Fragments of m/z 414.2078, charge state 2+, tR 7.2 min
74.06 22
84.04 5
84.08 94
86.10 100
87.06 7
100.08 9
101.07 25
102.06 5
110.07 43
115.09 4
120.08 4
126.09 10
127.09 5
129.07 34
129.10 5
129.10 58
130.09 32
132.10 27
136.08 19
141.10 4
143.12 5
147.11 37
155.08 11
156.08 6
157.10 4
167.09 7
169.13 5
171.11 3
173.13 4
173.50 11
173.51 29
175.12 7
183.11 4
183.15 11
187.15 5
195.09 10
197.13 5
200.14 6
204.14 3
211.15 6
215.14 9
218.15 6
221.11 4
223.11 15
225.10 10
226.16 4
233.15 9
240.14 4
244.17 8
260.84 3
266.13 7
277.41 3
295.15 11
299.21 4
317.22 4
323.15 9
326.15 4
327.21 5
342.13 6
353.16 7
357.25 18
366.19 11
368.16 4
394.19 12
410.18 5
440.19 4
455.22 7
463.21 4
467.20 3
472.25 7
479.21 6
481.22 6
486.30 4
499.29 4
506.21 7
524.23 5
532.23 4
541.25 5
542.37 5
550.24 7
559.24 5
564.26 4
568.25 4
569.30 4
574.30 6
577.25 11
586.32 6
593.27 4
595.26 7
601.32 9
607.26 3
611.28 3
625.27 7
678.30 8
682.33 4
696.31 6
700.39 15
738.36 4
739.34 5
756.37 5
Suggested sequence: AGAGHSNTL
Posterior probability: 99%
Other candidates: none in contention
Explained intensity: 36%
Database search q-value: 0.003
Organism: Saccharomyces cerevisiae
Order taken from the database: A3-H5
Ion assignments: 74.06 [Imm-T], 86.10 [Imm-L/I], 87.06 [Imm-N], 101.07 [a(2)], 110.07 [Imm-H], 129.07 [b(2)], 132.10 [y(1)], 215.14 [y(2)-H2O], 233.15 [y(2)], 266.13 [internal AGH], 323.15 [internal GAGH], 353.16 [internal AGHS], 366.19 [a(5)], 394.19 [b(5)], 440.19 [internal HSNT], 463.21 [b(6)-H2O], 481.22 [b(6)], 577.25 [b(7)-H2O], 595.26 [b(7)], 611.28 [y(6)-NH3], 678.30 [b(8)-H2O], 682.33 [y(7)-NH3], 696.31 [b(8)], 738.36 [y(8)-H2O], 739.34 [y(8)-NH3], 756.37 [y(8)]

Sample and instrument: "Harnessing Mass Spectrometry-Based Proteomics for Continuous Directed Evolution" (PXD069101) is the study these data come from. The sample was obtained from Saccharomyces cerevisiae. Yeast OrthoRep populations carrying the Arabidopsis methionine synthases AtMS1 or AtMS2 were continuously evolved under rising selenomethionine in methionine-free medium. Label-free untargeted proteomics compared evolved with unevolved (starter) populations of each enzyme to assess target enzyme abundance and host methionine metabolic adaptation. The peptides result from digestion with trypsin. MS/MS fragmentation: HCD.